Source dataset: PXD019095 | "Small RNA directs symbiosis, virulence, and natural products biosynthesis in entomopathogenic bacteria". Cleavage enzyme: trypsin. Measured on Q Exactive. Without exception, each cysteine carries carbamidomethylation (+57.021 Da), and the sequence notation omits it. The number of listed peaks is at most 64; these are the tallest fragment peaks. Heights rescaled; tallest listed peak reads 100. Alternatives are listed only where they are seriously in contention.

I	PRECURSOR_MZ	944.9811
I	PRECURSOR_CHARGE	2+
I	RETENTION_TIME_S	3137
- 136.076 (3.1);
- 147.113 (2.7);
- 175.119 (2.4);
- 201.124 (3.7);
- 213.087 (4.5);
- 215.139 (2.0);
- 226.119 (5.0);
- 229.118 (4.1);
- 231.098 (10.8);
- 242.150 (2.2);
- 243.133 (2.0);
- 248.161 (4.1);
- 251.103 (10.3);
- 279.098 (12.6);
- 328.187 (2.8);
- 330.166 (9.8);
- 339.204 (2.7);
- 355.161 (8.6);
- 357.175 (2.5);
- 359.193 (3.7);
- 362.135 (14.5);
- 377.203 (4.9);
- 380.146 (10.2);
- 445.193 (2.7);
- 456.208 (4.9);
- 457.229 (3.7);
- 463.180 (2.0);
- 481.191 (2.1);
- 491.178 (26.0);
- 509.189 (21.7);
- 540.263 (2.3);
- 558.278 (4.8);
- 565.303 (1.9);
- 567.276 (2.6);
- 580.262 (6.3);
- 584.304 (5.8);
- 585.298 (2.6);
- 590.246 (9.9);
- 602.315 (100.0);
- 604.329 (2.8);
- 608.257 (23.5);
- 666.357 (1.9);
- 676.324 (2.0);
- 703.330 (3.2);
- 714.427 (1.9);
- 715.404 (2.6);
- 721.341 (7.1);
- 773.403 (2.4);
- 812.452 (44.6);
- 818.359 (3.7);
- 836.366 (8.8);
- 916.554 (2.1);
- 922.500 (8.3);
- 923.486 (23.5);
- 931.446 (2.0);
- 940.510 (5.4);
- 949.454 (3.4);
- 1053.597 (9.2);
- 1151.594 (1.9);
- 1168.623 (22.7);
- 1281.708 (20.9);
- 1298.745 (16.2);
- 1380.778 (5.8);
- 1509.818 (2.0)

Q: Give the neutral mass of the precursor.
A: 1887.948 Da, from (m/z − 1.00728) × 2.

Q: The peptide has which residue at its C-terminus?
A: K, lysine.

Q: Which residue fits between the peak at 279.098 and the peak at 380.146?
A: Here the gap is 101.048, a match for threonine (T) with its residue mass of 101.048.

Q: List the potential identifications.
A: DYTEVIDIQPIPQETK
Match confidence: 99%
Also possible: nothing close

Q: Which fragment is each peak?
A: Imm-Y 136.076, y1 147.113, int EV-CO 201.124, int TE-H2O 213.087, int QP 226.119, int EV 229.118, int TE 231.098, int IQ 242.150, y2 248.161, a2 251.103, b2 279.098, int VID 328.187, int TEV 330.166, int IQP 339.204, int PQE 355.161, int DIQ 357.175, y3-H2O 359.193, b3-H2O 362.135, y3 377.203, b3 380.146, int PQET 456.208, int EVID 457.229, a4 481.191, b4-H2O 491.178, b4 509.189, int PIPQE 565.303, a5 580.262, y5-H2O 584.304, y5-H2O M+1 585.298, b5-H2O 590.246, y5 602.315, b5 608.257, b6-H2O 703.330, y6 715.404, b6 721.341, y7 812.452, b7-H2O 818.359, b7 836.366, y8-H2O 922.500, y8-NH3 923.486, b8-H2O 931.446, y8 940.510, b8 949.454, y9 1053.597, y10-NH3 1151.594, y10 1168.623, y11 1281.708, y12 1380.778, y13 1509.818